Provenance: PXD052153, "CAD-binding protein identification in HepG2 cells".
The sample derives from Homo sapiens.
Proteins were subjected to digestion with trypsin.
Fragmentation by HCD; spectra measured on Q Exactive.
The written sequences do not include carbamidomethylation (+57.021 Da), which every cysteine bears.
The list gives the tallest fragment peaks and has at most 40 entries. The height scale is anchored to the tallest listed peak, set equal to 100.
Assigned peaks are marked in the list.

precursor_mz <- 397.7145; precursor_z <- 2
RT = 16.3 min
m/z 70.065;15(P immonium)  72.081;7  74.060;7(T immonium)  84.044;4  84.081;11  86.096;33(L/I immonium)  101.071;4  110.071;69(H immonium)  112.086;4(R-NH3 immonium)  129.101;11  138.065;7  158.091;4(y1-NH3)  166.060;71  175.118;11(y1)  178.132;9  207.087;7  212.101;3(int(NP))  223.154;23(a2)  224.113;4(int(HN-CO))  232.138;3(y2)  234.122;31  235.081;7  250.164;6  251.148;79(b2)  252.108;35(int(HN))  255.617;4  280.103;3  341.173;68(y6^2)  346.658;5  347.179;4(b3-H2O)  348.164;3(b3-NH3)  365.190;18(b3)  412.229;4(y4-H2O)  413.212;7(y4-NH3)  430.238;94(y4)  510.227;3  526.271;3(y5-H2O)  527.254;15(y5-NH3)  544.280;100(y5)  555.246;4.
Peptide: IHNPTGR, probability 99%
PTMs: none; Mass error: -6.3 ppm; Bond coverage: 5 of 6; Observed mass: 793.414 Da